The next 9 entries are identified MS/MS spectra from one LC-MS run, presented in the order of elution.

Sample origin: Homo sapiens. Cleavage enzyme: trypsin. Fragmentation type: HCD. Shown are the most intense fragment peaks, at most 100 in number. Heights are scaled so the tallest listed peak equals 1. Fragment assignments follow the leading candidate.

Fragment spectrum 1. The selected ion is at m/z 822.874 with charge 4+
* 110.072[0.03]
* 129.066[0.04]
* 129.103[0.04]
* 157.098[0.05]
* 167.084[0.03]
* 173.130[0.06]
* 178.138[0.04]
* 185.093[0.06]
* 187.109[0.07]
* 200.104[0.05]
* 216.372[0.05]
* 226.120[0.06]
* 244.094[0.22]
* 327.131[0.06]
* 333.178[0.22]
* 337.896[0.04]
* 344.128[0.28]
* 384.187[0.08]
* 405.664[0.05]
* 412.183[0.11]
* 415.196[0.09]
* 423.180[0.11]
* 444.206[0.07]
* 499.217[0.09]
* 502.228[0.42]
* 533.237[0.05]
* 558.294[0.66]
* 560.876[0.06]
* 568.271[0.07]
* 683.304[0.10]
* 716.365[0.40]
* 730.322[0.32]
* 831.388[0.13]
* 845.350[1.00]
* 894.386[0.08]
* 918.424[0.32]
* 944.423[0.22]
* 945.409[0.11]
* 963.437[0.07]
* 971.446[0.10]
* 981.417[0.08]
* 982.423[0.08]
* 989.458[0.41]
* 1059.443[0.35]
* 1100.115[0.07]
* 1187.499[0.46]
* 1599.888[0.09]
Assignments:
129.103: y1-H2O
157.098: int. SP-CO
167.084: int. SP-H2O
185.093: int. SP
200.104: int. AQ
226.120: int. QP
244.094: int. DQ
333.178: y3
344.128: int. PMD
384.187: int. PSAQ
412.183: int. PQGE
415.196: b3
423.180: b7++
444.206: y4-NH3
499.217: int. PSAQD
502.228: b4
558.294: y5
716.365: y7
730.322: b6
831.388: y8
845.350: b7
918.424: y9
944.423: b8
971.446: y10-H2O
989.458: y10
1059.443: b9
1187.499: b10
Proposed sequence: REESPMDVDQPSPSAQDTQSIASDGTPQGEK isolated at M+1
Match confidence: highly likely
PTMs: none | Elemental formula: C132H211N39O57S | Neutral mass: 3287.467 Da (M+1 peak)

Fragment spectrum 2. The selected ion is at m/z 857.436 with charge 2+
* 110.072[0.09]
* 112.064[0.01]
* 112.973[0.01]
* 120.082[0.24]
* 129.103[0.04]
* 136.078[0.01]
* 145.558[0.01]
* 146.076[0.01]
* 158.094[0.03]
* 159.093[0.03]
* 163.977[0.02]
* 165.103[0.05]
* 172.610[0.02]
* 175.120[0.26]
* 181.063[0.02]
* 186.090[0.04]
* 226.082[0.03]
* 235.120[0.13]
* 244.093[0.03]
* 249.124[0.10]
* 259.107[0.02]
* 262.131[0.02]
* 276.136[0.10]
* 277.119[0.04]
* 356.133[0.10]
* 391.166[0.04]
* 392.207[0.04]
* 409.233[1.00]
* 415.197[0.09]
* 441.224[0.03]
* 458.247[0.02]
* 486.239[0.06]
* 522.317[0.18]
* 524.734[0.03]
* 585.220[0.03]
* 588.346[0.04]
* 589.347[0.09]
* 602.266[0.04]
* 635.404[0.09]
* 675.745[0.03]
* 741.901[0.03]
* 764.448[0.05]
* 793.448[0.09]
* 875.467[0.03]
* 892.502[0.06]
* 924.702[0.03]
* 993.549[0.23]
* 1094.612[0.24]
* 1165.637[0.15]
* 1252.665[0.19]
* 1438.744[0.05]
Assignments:
110.072: H immonium
120.082: F immonium
158.094: y1-NH3
175.120: y1
235.120: int. PH
244.093: int. QN[Deamidated]
259.107: b2-NH3
276.136: b2
391.166: b3
392.207: y3-NH3
409.233: y3
522.317: y4
602.266: b6-H2O
635.404: y5
764.448: y6
875.467: y7-NH3
892.502: y7
993.549: y8
1094.612: y9
1165.637: y10
1252.665: y11
1438.744: y13
Proposed sequence: FQN[Deamidated]ASATTQEIIPHR
Match confidence: almost certain
PTMs: deamidation on N3 | Elemental formula: C74H116N22O25 | Neutral mass: 1712.857 Da

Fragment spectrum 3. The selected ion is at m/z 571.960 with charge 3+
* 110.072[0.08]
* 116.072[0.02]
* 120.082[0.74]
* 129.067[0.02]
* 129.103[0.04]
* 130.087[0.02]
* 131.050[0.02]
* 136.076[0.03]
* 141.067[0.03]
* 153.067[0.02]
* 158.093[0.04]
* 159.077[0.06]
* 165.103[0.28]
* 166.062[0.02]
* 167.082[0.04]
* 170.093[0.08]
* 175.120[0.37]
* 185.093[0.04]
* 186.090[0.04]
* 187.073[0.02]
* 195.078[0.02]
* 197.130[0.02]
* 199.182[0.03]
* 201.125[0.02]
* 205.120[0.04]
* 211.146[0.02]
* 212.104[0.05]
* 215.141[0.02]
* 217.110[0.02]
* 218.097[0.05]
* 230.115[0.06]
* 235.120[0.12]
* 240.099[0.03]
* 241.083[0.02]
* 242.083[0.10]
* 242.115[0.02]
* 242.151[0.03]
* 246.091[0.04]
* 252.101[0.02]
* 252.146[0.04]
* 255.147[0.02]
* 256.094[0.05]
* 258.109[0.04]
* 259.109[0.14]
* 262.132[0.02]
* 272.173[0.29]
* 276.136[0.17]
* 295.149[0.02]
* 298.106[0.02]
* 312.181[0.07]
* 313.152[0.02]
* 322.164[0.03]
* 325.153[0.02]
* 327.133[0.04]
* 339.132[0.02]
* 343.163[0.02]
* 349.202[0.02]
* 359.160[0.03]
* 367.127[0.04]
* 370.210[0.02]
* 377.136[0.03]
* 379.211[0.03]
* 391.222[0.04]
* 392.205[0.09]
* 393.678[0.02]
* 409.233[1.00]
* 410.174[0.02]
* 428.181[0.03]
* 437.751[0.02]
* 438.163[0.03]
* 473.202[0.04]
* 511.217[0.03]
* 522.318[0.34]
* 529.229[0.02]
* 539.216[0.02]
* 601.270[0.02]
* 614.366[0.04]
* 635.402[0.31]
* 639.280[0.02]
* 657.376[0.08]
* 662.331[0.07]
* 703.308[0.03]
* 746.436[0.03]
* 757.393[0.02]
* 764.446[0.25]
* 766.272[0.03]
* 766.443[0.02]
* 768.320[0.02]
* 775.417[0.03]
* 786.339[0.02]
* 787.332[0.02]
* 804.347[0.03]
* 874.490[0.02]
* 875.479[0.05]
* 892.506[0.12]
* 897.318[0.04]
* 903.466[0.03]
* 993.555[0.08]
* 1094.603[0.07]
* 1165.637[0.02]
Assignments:
110.072: H immonium
120.082: F immonium
141.067: int. AS-H2O
158.093: y1-NH3
159.077: int. AS
175.120: y1
187.073: int. N[Deamidated]A
205.120: y3++
211.146: int. IP
212.104: int. TQ-H2O
230.115: int. TQ
235.120: int. PH
240.099: int. QE-H2O
258.109: int. QE
259.109: b2-NH3
276.136: b2
295.149: y2-NH3
312.181: y2
359.160: int. TQE
391.222: y3-H2O
392.205: y3-NH3
409.233: y3
437.751: y7-H2O++
522.318: y4
635.402: y5
703.308: b7-H2O
746.436: y6-H2O
764.446: y6
874.490: y7-H2O
875.479: y7-NH3
892.506: y7
993.555: y8
1094.603: y9
1165.637: y10
Proposed sequence: FQN[Deamidated]ASATTQEIIPHR
Match confidence: almost certain
PTMs: deamidation on N3 | Elemental formula: C74H116N22O25 | Neutral mass: 1712.858 Da

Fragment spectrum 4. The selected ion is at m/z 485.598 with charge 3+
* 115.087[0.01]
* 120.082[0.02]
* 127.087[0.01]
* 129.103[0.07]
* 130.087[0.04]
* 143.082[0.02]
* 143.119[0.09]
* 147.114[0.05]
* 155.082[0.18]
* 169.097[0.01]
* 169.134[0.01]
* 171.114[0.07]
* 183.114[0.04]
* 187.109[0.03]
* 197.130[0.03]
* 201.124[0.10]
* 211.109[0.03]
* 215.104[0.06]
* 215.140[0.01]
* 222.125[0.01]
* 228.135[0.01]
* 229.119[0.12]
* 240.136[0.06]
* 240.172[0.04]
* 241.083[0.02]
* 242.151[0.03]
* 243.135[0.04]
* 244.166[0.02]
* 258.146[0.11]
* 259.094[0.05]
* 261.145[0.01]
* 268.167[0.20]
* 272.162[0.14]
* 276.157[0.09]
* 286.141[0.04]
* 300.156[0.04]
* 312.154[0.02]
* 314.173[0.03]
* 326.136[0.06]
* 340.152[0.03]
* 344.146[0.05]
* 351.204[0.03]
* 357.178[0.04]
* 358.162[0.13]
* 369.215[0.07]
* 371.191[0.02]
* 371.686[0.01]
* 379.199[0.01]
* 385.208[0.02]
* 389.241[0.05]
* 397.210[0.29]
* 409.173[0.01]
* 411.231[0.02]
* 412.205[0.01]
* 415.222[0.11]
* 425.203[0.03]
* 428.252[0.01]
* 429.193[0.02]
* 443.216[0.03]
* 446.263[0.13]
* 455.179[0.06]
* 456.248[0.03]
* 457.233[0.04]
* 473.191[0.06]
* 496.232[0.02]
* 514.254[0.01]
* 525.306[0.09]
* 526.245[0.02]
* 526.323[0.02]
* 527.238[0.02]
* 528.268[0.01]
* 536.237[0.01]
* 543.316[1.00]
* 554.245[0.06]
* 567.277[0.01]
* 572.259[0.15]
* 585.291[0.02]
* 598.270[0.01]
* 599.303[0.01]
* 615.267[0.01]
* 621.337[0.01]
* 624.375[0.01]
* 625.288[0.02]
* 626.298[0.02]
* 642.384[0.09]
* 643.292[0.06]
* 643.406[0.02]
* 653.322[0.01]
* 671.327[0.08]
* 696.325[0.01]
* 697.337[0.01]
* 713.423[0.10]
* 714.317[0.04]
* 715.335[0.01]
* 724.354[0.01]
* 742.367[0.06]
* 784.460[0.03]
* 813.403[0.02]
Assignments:
115.087: int. AA-CO
127.087: int. PG-CO
129.103: y1-H2O
130.087: y1-NH3
143.082: int. AA
143.119: int. VA-CO
147.114: y1
155.082: int. PG
169.134: int. VP-CO
171.114: int. VA
187.109: int. VD-CO
197.130: int. VP
201.124: a2
211.109: b2-H2O
215.104: int. VD
215.140: int. LE-CO
229.119: b2
241.083: int. EE-H2O
242.151: int. VAA
243.135: int. LE
258.146: y2-H2O
259.094: int. EE
268.167: int. AVP
272.162: y5++
276.157: y2
286.141: int. DVA
300.156: int. GLE
314.173: int. VDV
326.136: int. EVD-H2O
340.152: b3-H2O
344.146: int. EVD
357.178: int. DVAA
358.162: b3
385.208: int. VDVA
389.241: y3
397.210: int. PGLE
428.252: y4-H2O
443.216: int. EVDV
446.263: y4
457.233: b4
473.191: int. EEVD
525.306: y5-H2O
543.316: y5
554.245: b5-H2O
572.259: b5
624.375: y6-H2O
642.384: y6
653.322: b6-H2O
671.327: b6
713.423: y7
724.354: b7-H2O
742.367: b7
784.460: y8
813.403: b8
Proposed sequence: VEEVDVAAVPGLEK
Match confidence: almost certain
PTMs: none | Elemental formula: C64H107N15O23 | Neutral mass: 1453.772 Da

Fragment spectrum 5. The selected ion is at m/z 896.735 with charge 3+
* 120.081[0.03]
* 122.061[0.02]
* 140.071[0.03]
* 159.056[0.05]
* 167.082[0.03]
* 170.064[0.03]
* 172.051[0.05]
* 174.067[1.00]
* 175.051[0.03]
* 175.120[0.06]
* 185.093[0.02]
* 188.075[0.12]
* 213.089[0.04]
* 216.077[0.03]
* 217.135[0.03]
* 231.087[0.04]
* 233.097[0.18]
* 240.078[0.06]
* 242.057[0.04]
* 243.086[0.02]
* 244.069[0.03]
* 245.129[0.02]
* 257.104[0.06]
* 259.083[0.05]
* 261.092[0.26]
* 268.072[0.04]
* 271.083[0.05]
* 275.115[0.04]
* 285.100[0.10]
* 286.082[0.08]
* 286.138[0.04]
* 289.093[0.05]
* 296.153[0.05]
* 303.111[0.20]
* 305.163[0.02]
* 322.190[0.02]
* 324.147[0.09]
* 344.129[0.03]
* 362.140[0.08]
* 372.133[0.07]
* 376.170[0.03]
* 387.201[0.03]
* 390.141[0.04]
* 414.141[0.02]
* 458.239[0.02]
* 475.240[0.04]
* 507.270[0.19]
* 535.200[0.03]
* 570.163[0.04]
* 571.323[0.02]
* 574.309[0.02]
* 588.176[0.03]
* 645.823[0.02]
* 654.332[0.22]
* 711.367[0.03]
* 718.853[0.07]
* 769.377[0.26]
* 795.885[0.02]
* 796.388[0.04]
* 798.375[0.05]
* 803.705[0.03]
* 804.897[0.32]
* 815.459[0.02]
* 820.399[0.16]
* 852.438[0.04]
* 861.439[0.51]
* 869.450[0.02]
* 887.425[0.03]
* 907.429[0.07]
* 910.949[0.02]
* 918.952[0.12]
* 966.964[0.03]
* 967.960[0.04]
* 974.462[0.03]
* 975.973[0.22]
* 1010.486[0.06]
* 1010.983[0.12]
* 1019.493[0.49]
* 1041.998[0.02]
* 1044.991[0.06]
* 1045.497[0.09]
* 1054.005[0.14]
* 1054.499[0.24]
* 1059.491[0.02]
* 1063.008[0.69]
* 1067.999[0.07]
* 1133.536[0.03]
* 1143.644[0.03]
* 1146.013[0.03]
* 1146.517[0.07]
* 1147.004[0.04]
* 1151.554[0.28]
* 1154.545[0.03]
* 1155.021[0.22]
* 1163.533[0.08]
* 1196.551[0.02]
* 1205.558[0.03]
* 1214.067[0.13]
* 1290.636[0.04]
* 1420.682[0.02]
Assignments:
120.081: F immonium
167.082: int. SP-H2O
175.120: y1
185.093: int. SP
217.135: int. PF-CO
233.097: a2
245.129: int. PF
261.092: b2
305.163: y2-NH3
322.190: y2
344.129: b3-H2O
362.140: b3
387.201: int. TER
458.239: int. ATER
507.270: y4
645.823: y11-NH3++
654.332: y11++
718.853: y12++
769.377: y13++
795.885: y14-H2O++
796.388: y14-NH3++
804.897: y14++
820.399: y7
852.438: y15-H2O++
861.439: y15++
907.429: y8
918.952: y16++
966.964: y17-H2O++
975.973: y17++
1010.486: y18-H2O++
1010.983: y18-NH3++
1019.493: y18++
1054.005: y19-H2O++
1054.499: y9
1063.008: y19++
1133.536: y10-H2O
1151.554: y10
1205.558: y21-H2O++
1290.636: y11-NH3
Proposed sequence: METW[Oxidation]SSNDLATERPFSPSEANFR
Match confidence: highly likely
PTMs: oxidation on W4 | Elemental formula: C115H170N32O41S | Neutral mass: 2687.183 Da

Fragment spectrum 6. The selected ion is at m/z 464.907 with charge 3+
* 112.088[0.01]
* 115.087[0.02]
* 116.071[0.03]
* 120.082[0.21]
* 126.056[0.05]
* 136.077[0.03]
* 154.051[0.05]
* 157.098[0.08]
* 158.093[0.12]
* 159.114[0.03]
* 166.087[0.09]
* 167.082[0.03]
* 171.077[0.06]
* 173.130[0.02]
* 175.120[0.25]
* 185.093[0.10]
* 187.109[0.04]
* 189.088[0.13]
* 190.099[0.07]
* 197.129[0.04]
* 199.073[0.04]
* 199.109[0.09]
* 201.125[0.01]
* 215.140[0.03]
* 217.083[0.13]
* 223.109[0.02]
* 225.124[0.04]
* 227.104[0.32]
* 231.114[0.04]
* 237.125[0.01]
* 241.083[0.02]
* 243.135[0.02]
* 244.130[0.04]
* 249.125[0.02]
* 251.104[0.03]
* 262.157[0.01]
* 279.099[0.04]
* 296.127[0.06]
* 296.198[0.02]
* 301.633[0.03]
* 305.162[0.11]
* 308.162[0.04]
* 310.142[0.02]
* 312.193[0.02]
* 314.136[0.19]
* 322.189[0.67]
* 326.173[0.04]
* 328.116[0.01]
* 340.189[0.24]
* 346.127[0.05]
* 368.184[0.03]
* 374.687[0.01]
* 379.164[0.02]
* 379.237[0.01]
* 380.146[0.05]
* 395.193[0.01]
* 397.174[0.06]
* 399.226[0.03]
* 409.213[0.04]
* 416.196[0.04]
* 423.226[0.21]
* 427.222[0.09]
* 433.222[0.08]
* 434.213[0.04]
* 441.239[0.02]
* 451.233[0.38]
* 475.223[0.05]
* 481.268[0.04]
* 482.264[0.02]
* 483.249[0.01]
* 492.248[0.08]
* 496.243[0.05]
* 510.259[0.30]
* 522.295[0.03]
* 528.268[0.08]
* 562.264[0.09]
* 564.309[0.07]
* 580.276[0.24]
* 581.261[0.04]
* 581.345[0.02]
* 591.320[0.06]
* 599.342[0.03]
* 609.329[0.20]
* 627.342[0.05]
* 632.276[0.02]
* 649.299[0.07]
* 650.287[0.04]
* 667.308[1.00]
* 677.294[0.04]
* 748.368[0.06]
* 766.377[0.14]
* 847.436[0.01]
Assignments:
112.088: R-NH3 immonium
120.082: F immonium
157.098: a2
158.093: y1-NH3
159.114: int. VS-CO
167.082: b2-H2O
173.130: int. TV-CO
175.120: y1
185.093: b2
187.109: int. VS
189.088: int. SE-CO
197.129: int. LT-H2O
199.073: int. SE-H2O
199.109: int. PE-CO
201.125: int. TV
215.140: int. LT
217.083: int. SE
225.124: int. EL-H2O
227.104: int. PE
243.135: int. EL
296.127: b3-H2O
305.162: y2-NH3
314.136: b3
322.189: y2
328.116: int. SEE-H2O
340.189: int. PEL
346.127: int. SEE
374.687: y6-H2O++
399.226: a4
409.213: b4-H2O
427.222: b4
433.222: y7++
441.239: int. PELT
451.233: y3
510.259: b5-H2O
528.268: b5
562.264: y4-H2O
580.276: y4
599.342: a6
609.329: b6-H2O
627.342: b6
649.299: y5-H2O
650.287: y5-NH3
667.308: y5
748.368: y6-H2O
766.377: y6
847.436: y7-H2O
Proposed sequence: SPELTVVSEEFR
Match confidence: almost certain
PTMs: none | Elemental formula: C61H97N15O22 | Neutral mass: 1391.699 Da

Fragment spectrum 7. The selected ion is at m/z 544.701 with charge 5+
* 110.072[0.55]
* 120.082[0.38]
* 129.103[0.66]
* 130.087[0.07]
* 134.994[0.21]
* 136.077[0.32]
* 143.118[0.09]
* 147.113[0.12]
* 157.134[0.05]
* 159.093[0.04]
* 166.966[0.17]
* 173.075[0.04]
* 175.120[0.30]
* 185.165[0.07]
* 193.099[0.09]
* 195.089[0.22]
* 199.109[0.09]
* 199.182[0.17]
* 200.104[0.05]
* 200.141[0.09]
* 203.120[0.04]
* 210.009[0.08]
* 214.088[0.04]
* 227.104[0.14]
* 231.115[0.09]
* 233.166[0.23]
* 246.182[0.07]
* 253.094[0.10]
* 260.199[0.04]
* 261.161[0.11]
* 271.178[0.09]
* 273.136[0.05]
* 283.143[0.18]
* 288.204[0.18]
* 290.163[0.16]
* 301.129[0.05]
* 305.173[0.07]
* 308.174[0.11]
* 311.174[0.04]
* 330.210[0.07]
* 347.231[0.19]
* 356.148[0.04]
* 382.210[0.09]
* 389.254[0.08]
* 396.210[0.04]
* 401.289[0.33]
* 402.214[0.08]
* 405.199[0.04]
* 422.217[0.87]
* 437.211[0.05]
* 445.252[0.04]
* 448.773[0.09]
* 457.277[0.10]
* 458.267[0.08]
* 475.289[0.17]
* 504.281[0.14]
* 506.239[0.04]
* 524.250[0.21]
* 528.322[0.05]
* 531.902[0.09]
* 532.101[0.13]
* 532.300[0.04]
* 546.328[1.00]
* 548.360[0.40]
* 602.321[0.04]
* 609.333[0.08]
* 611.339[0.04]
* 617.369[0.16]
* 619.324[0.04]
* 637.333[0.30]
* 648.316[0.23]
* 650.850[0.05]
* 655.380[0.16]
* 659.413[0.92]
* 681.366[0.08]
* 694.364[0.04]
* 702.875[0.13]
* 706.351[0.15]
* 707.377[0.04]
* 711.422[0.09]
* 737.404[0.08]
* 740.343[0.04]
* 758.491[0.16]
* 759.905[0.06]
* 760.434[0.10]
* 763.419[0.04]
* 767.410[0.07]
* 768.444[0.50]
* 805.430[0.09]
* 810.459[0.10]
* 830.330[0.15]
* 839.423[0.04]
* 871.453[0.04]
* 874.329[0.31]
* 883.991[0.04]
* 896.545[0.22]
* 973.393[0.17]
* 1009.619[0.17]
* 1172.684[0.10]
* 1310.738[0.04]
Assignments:
110.072: H immonium
120.082: F immonium
136.077: Y immonium
175.120: y1
195.089: b2
271.178: y2-NH3
288.204: y2
290.163: b3-H2O
308.174: b3
382.210: int. GLNP
389.254: int. KIF
401.289: y3
422.217: b4
445.252: b8++
448.773: y7++
531.902: parent-CH4SO^5
532.101: parent-CH4SO^5 isotope
532.300: parent-CH4SO^5 2nd isotope
548.360: y4
648.316: b6
655.380: y10++
711.422: y5
760.434: y12-NH3++
768.444: y6
896.545: y7
1009.619: y8
1172.684: y9
Proposed sequence: HGLNPEKIFM[Oxidation]QVHYLKGYFLLR
Match confidence: almost certain
PTMs: oxidation on M10 | Elemental formula: C129H195N33O30S | Neutral mass: 2718.469 Da

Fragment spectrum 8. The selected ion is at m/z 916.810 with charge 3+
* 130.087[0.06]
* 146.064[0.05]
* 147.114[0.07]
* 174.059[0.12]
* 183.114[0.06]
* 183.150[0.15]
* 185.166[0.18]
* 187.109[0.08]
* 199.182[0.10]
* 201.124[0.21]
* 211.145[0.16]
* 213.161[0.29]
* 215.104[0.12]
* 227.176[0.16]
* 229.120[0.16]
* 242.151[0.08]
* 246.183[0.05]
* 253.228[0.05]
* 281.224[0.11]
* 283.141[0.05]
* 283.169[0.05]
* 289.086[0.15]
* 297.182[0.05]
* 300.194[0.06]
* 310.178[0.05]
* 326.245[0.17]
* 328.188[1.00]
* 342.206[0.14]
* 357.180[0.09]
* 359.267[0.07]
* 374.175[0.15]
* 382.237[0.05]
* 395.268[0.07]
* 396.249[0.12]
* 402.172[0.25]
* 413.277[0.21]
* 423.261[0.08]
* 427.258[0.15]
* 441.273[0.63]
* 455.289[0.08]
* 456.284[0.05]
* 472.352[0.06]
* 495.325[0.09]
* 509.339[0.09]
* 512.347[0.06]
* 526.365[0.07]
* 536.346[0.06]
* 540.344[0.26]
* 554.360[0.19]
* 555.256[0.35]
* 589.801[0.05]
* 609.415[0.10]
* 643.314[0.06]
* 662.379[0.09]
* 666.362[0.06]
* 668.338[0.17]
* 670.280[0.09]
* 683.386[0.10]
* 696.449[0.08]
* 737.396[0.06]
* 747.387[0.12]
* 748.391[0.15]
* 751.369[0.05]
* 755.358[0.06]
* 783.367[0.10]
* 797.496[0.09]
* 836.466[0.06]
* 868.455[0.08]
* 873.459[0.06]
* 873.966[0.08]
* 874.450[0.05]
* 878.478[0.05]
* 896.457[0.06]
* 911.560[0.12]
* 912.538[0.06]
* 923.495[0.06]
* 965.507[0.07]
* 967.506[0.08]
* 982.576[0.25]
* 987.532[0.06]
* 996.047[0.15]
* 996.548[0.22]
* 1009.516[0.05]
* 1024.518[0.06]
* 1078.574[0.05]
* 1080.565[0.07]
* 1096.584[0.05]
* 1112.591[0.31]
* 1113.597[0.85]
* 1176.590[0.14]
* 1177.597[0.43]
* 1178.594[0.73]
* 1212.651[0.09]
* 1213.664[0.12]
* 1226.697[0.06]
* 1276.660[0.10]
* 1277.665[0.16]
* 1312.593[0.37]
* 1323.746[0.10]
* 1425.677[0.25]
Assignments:
130.087: y1-NH3
146.064: a1
147.114: y1
174.059: b1
246.183: y2
289.086: b2
326.245: int. ILV
357.180: int. DIQ
359.267: y3
374.175: a3
402.172: b3
472.352: y4
555.256: int. PARDD
609.415: y5
643.314: b5
662.379: y12++
668.338: int. PARDDL
696.449: y6
797.496: y7
982.576: y9
987.532: y18-NH3++
996.047: y18++
996.548: y18++ isotope
1096.584: y10-NH3
1226.697: y11
1312.593: b11
1323.746: y12
1425.677: b12
Proposed sequence: [Acetyl]-MDIQLDPARDDLPLMANTSHILVK
Match confidence: almost certain
PTMs: acetylation on the N-terminus | Elemental formula: C119H198N32O38S2 | Neutral mass: 2747.408 Da

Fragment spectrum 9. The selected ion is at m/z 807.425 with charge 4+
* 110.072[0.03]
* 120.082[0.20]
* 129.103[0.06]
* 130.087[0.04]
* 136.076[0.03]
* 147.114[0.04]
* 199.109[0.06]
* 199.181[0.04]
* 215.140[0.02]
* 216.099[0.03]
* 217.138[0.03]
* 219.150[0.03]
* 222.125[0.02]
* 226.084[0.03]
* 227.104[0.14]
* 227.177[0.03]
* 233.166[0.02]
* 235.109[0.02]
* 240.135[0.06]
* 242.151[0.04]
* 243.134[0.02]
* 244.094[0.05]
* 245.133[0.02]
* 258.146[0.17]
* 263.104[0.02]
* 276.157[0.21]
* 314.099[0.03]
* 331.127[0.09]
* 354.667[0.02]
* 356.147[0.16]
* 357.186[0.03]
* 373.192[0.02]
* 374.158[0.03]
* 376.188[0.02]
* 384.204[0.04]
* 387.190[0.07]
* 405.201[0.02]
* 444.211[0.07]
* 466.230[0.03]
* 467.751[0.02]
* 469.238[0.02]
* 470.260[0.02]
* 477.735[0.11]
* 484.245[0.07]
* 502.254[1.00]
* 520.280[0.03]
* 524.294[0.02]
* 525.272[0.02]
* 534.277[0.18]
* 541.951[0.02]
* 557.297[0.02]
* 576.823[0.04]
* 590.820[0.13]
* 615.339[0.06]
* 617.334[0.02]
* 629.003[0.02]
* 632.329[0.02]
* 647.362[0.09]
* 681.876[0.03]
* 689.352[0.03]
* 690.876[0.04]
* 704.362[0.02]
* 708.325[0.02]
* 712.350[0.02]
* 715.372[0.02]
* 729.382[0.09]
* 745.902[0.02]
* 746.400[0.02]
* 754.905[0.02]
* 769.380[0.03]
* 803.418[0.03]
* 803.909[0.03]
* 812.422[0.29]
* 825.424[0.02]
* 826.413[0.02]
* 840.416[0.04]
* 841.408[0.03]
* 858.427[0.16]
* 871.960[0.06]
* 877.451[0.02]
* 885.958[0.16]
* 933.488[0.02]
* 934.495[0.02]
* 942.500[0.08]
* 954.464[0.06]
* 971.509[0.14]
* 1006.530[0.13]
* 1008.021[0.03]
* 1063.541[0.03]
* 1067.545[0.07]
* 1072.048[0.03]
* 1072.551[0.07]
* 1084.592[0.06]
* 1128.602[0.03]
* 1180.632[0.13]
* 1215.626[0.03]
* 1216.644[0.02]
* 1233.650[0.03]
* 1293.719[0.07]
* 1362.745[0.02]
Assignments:
110.072: H immonium
120.082: F immonium
129.103: y1-H2O
130.087: y1-NH3
147.114: y1
199.109: int. PE-CO
199.181: int. LI-CO
215.140: int. LE-CO
216.099: int. SQ
217.138: int. ML-CO
219.150: a2
227.104: int. PE
227.177: int. LI
235.109: int. DF-CO
242.151: int. QL
243.134: int. LE
244.094: int. QD
245.133: int. ML
258.146: y2-H2O
263.104: int. DF
276.157: y2
331.127: int. SQD
356.147: int. PEE
373.192: int. LQM
376.188: b6-H2O++
384.204: b3
387.190: y3-H2O
405.201: y3
444.211: int. LSQD
477.735: b8++
484.245: y4-H2O
502.254: y4
525.272: b9-H2O++
534.277: b9++
541.951: b14+++
590.820: b10++
615.339: y5
632.329: b5
647.362: b11++
681.876: b12-H2O++
690.876: b12++
712.350: y6-NH3
729.382: y6
745.902: b13-H2O++
746.400: b13-NH3++
754.905: b13++
769.380: b6
803.418: b14-H2O++
803.909: b14-NH3++
812.422: b14++
840.416: y7-H2O
858.427: y7
877.451: b15-NH3++
885.958: b15++
933.488: b16-H2O++
942.500: b16++
954.464: b8
971.509: y8
1006.530: b17++
1063.541: b18-NH3++
1067.545: b9
1072.048: b18++
1072.551: b18++ isotope
1084.592: y9
1128.602: b19++
1180.632: b10
1215.626: y10
1293.719: b11
1362.745: b12-H2O
Proposed sequence: FVHTFHGQLILSQDFLQMLLENIPEEK
Match confidence: almost certain
PTMs: none | Elemental formula: C149H228N36O42S | Neutral mass: 3225.671 Da